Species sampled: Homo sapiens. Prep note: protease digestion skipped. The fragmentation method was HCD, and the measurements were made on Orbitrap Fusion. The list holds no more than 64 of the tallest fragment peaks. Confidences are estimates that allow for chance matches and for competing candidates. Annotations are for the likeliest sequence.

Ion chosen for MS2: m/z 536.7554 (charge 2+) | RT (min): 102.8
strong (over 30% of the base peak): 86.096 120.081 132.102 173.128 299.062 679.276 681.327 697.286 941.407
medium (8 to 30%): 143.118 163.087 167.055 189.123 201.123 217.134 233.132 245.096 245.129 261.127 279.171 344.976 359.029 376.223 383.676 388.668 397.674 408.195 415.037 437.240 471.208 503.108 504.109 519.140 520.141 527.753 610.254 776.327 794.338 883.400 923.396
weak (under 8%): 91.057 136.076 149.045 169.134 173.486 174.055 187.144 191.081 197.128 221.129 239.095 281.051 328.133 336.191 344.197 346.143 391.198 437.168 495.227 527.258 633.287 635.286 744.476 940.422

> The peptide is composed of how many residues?
It has 9 residues.

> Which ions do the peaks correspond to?
ion	m/z
imm. L/I	86.096
imm. F	120.081
y1	132.102
b2-CH4SO	197.128
internal PF-CO	217.134
a2	233.132
internal PF	245.129
b2	261.127
y2	279.171
b3-CH4SO	344.197
y3	376.223
b3	408.195
internal FSDS	437.168
b4	495.227
precursor-H2O 2+	527.753
b5	610.254
b6-CH4SO	633.287
b6-H2O	679.276
b6	697.286
b7-H2O	776.327
b7	794.338
b8-H2O	923.396
b8	941.407

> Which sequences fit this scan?
- M[+15.9949]LFSDSPFL - 99%

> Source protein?
Protein Aster-A (GRAMD1A, Q96CP6), residues 386 to 394.

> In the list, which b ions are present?
b2, b3, b4, b5, b6, b7 and b8.

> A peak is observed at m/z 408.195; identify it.
Ion: b3. m/z: 408.195. Corresponds to the first 3 residues (MLF), charge 1+.